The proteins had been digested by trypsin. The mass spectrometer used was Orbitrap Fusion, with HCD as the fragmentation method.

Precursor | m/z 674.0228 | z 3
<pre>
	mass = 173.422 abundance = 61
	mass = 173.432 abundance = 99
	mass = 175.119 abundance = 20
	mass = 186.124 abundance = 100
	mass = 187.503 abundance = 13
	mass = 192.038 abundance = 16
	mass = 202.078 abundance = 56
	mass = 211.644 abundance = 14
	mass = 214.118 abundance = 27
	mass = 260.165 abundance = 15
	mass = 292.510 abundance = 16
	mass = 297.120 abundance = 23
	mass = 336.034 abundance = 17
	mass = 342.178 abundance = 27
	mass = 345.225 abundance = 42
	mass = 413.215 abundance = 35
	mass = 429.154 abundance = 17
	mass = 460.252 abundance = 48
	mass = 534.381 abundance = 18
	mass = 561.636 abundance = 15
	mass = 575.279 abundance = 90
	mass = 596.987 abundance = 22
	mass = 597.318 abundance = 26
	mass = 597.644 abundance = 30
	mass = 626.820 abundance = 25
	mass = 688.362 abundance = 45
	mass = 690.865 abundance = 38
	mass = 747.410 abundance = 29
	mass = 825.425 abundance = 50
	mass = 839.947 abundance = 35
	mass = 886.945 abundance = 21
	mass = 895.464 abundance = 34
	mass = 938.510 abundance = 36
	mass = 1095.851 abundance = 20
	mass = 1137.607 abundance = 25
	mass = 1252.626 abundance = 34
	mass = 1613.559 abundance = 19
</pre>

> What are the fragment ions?
y1+ +R: 175.119
y3+ +AV: 345.225
y4+ +D: 460.252
y5+ +D: 575.279
y6+ +L: 688.362
y7+ +H: 825.425
y7++: 413.215
y8+ +L: 938.510
y10+ +AQ: 1137.607
y11+ +D: 1252.626
y11++: 626.820
y12++ +K: 690.865
y13++ +L: 747.410
y15++ +GQ: 839.947
b2+ +NV: 214.118
b3+ +Q: 342.178
y16-NH3++: 895.464
a2+: 186.124

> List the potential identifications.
{"NVQGQLKDAQLHLDDAVR": "confident, 99%"}

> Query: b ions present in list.
b2 and b3.

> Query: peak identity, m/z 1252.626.
m/z 1252.626 = y11+; the last 11 residues (DAQLHLDDAVR), charge 1+.

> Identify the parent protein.
Myosin heavy chain, fast skeletal muscle-like (LOC106593196, A0ABM3E517, Salmo salar), residues 1649 to 1666; the same sequence is also encoded elsewhere (other genes: 27).